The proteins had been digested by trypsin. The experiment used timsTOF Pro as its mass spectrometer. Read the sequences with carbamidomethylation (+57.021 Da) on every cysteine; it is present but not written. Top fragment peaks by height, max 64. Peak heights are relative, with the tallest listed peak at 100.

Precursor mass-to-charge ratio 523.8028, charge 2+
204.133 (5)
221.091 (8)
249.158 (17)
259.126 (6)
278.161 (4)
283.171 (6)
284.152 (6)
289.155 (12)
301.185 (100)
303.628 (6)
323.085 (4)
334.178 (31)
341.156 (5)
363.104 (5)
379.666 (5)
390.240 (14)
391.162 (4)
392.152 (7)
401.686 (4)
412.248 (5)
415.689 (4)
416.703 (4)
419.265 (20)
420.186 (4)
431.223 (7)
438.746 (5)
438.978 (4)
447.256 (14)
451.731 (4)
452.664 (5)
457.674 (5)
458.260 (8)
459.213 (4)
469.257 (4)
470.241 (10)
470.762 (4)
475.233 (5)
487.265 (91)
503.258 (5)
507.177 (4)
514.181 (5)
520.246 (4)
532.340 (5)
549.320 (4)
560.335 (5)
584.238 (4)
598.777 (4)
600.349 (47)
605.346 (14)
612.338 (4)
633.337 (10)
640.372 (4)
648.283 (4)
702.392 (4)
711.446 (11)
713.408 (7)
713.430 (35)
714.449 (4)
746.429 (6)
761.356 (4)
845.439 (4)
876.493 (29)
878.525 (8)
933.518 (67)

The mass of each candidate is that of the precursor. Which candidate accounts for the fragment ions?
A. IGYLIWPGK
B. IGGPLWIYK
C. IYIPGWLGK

Candidate A.

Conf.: 99%
Assignments:
301.185	y(3)
487.265	y(4)
933.518	y(8)
600.349	y(5)
713.430	y(6)
334.178	b(3)
876.493	y(7)
419.265	a(4)
447.256	b(4)
470.241	y(4)-NH3
221.091	internal GY
746.429	b(6)
560.335	b(5)
438.746	y(7)²⁺
204.133	y(2)
341.156	internal WPG